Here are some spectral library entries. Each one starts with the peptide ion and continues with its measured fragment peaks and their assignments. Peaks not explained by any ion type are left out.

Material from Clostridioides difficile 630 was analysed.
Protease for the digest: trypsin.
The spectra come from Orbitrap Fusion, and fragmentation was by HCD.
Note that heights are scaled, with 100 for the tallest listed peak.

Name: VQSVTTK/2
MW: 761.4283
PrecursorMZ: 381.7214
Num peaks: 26
147.113 76 y1
159.112 33 internal SV-CO
175.106 11 internal TT-CO
185.093 23 internal TT-H2O
187.108 31 internal SV
198.088 11 internal QS-H2O
200.140 8 a2
203.104 13 internal TT
211.108 40 b2-NH3
216.099 10 internal QS
228.135 18 b2
230.150 19 y2-H2O
248.161 76 y2
287.171 8 a3
288.155 9 internal SVT
297.156 15 b3-H2O
298.144 6 b3-NH3
315.166 12 b3
323.183 10 y6-H2O^2+
331.198 10 y3-H2O
349.208 100 y3
448.279 20 y4
535.308 67 y5
645.356 14 y6-H2O
646.339 45 y6-NH3
663.369 20 y6
Match confidence: 99%

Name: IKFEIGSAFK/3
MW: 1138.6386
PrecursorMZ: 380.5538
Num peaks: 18
147.113 83 y1
198.088 61 internal GSA-H2O
216.098 16 internal GSA
225.160 7 b2-NH3
242.186 21 b2
276.169 26 y2-H2O
294.181 100 y2
365.220 38 y3
371.240 7 b3-H2O
389.254 20 b3
405.212 22 internal KFE
452.250 22 y4
490.303 11 a4
491.262 18 y5-H2O
500.291 8 b4-H2O
509.271 74 y5
518.298 18 b4
622.359 13 y6
Match confidence: 99%

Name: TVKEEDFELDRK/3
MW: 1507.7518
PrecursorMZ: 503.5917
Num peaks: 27
152.110 7 y2^2+
173.129 100 a2
201.124 11 b2
240.133 10 internal KE-H2O
258.144 6 internal KE
266.166 7 y4^2+
277.119 7 internal FE
303.214 30 y2
321.680 8 y5-H2O^2+
404.224 10 y6^2+
418.241 30 y3
458.263 6 b4
531.325 72 y4
581.772 7 y9-H2O^2+
590.777 14 y9^2+
642.360 13 y5-H2O
646.319 8 y10-NH3^2+
654.826 32 y10^2+
660.369 46 y5
702.331 26 b6
807.438 21 y6
849.402 6 b7
922.462 12 y7
1034.473 6 y8-NH3
1051.503 18 y8
1162.530 6 y9-H2O
1180.549 19 y9
Match confidence: 99%

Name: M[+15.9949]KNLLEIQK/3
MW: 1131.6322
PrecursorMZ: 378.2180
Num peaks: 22
147.113 26 y1
200.139 9 internal NL-CO
212.139 16 b2-CH4SO
228.133 8 internal NL
242.150 20 internal IQ
243.133 19 b4-H2O^2+
257.161 59 y2-H2O
258.144 100 y2-NH3
275.174 30 y2
276.137 37 b2
326.182 21 b3-CH4SO
356.228 6 internal KNL
372.170 9 b3-H2O
388.255 19 y3
390.180 59 b3
439.268 16 b4-CH4SO
475.269 15 a4
485.254 9 b4-H2O
486.241 13 b4-NH3
499.288 35 y4-H2O
503.265 46 b4
517.298 41 y4
Match confidence: 99%

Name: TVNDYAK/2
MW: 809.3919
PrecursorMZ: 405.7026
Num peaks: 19
147.113 12 y1
173.128 100 a2
183.113 4 b2-H2O
200.139 6 y2-H2O
201.124 5 b2
202.083 3 internal ND-CO
207.113 4 internal YA-CO
218.150 20 y2
230.077 15 internal ND
235.108 2 internal YA
251.103 2 internal DY-CO
279.098 3 internal DY
297.156 1 b3-H2O
329.147 2 internal VND
381.213 15 y3
393.140 16 internal NDY
496.240 7 y4
593.257 4 b5
610.285 11 y5
Match confidence: 98%

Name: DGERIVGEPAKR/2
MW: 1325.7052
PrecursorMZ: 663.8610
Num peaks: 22
158.093 3 y1-NH3
175.119 31 y1
286.188 3 y2-NH3
297.194 3 internal PAK
302.099 2 b3
343.173 2 internal GER
441.174 7 b4-NH3
454.280 3 y4-NH3
458.201 4 b4
471.304 25 y4
513.316 9 y9^2+
597.838 10 y11-NH3^2+
606.347 100 y11^2+
654.856 5 p-H2O^2+
655.349 19 p-NH3^2+
657.367 13 y6
756.439 10 y7
856.418 18 b8
869.526 8 y8
996.515 4 a10
1024.506 5 b10
1152.605 15 b11
Match confidence: 99%